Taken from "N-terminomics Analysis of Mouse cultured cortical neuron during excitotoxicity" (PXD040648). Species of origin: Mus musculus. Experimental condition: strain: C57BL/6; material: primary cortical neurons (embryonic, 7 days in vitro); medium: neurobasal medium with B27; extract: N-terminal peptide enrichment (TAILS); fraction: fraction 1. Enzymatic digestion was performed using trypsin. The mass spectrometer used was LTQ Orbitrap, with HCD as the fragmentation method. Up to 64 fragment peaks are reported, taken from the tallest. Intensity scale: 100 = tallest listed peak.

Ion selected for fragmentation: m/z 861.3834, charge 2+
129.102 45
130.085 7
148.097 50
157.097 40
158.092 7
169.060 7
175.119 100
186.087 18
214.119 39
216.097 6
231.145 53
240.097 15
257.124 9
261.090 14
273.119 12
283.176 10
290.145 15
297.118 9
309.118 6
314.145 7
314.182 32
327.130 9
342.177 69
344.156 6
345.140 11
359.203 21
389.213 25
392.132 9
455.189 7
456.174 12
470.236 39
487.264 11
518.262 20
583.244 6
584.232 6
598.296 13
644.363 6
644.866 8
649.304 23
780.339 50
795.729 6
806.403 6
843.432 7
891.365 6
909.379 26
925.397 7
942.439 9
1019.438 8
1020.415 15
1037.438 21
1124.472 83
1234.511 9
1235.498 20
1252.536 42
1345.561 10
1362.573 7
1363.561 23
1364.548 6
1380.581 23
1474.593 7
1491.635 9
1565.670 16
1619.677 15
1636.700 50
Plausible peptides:
  [Dimethyl]-GAGQQQSQEMMEVDR (highly likely)
PTMs: dimethylation on the N-terminus
Calculated mass: 1720.7509 Da
Precursor mass error: +0.8 ppm
Cleavages seen: 14 of 14
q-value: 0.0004
Protein's organism: Mus musculus
Neutral mass: 1720.752 Da
Stretches of unproven order: none
Identified fragments: 175.12 is y1, 1124.47 is y9, 342.18 is b4, 1636.70 is y14, 780.34 is y6, 129.10 is a2, 1252.54 is y10, 157.10 is b2, 470.24 is b5, 214.12 is b3, 314.18 is a4, 909.38 is y7, 389.21 is y3, 1363.56 is y11-NH3, 649.30 is y5, 1380.58 is y11, 1037.44 is y8, 1235.50 is y10-NH3, 518.26 is y4, 186.09 is int. GQ, 1565.67 is y13, 1619.68 is y14-NH3, 290.15 is y2, 1020.42 is y8-NH3, 261.09 is int. EM, 598.30 is b6, 273.12 is y2-NH3, 345.14 is int. SQE, 942.44 is b9, 1234.51 is y10-H2O, 257.12 is int. QQ, 1491.64 is y12-NH3, 327.13 is int. SQE-H2O, 392.13 is int. EMM, 1019.44 is y8-H2O, 158.09 is y1-NH3, 455.19 is y7^2, 314.15 is int. GQQ, 1362.57 is y11-H2O, 925.40 is b9-NH3, 216.10 is int. QS, 344.16 is int. QQS, 891.37 is y7-H2O